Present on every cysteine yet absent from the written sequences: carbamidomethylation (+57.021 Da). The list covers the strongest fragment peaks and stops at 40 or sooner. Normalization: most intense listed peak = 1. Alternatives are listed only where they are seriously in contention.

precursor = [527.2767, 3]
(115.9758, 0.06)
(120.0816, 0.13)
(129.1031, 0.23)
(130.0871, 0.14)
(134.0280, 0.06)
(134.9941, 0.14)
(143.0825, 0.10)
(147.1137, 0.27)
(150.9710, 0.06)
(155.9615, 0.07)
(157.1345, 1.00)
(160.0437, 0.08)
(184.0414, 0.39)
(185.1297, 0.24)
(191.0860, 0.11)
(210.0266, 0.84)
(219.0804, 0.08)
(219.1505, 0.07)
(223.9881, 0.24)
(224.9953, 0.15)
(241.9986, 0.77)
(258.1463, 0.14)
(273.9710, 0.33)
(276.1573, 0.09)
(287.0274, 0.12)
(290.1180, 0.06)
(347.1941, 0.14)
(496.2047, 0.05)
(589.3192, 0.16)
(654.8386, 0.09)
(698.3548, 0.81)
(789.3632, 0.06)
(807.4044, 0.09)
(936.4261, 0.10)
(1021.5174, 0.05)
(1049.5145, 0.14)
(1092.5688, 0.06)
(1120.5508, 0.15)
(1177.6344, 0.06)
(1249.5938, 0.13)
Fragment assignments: 147.1137: y(1), 276.1573: y(2), 347.1941: y(3), 1177.6344: y(10), 589.3192: y(10)++, 654.8386: y(11)++, 698.3548: y(12)++, 185.1297: b(2), 1120.5508: b(10), 129.1031: y(1)-H2O, 130.0871: y(1)-NH3, 258.1463: y(2)-H2O, 157.1345: a(2), 191.0860: internal SM-CO, 219.0804: internal SM, 290.1180: internal SMA, 120.0816: imm F
Interpretation: AISMAIDRDFIAEK
Conf.: 99%
Mods: none
Monoisotopic mass: 1578.8076 Da
Error: +0.4 ppm
Matched intensity: 48%
Bond coverage: 7 of 13
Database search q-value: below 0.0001
Measured neutral mass: 1578.808 Da
Residues whose order the peaks leave open: A1-I2, A5-F10

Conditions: The sample was digested using trypsin. What were the spectra measured on? Q Exactive.